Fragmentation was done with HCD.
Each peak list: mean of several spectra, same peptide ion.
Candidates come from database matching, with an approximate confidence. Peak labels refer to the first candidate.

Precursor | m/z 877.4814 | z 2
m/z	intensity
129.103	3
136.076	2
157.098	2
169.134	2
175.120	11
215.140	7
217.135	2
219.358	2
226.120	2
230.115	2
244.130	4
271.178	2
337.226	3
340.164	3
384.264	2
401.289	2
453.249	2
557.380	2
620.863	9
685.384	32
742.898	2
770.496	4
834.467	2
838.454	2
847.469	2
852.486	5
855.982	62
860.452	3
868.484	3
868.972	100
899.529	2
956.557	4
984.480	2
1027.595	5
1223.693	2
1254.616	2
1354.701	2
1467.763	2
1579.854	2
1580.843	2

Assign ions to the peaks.
129.103 -> a1, 157.098 -> b1, 175.120 -> y1, 271.178 -> y2-NH3, 384.264 -> y3-NH3, 401.289 -> y3, 557.380 -> y5, 620.863 -> y12++, 685.384 -> y13++, 742.898 -> y14++, 770.496 -> y7, 868.484 -> p-H2O++, 868.972 -> p-NH3++, 899.529 -> y8, 956.557 -> y9, 984.480 -> b9, 1027.595 -> y10, 1223.693 -> y12-NH3, 1254.616 -> b12, 1467.763 -> y14-NH3, 1579.854 -> b15, 1580.843 -> y15-NH3

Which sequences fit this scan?
[+43.0058]-LLDEGRAGENVGVLLR (confident, 99%)